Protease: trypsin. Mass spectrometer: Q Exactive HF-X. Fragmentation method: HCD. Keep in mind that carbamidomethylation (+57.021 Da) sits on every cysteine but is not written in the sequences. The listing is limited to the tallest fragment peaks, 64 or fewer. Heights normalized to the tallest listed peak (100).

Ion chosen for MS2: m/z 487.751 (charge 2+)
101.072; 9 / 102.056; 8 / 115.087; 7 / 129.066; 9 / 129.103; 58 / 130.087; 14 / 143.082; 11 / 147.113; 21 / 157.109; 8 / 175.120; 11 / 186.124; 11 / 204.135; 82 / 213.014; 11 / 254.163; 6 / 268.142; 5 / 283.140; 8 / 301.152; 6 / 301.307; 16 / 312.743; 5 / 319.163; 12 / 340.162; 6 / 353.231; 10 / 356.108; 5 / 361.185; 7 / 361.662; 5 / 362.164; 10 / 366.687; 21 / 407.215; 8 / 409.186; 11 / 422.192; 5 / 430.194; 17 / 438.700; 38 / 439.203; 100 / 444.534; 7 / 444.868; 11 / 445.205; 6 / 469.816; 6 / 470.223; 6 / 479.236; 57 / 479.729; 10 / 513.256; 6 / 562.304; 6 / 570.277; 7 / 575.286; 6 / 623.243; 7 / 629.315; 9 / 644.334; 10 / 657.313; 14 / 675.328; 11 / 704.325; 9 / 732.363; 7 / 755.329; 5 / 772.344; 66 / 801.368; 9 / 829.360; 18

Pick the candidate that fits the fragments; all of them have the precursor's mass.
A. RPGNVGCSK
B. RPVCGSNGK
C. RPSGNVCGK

Answer: B
b and y ions matched: 2 for A, 7 for B and 3 for C.

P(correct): 0.99
Fragment matches: 147.11 (y1) | 204.14 (y2) | 254.16 (b2) | 353.23 (b3) | 513.26 (b4) | 570.28 (b5) | 657.31 (b6) | 129.10 (y1-H2O) | 130.09 (y1-NH3) | 186.12 (y2-H2O) | 301.15 (y3-NH3) | 445.21 (y5-NH3) | 801.37 (y8-NH3) | 479.24 (p-NH3 2+)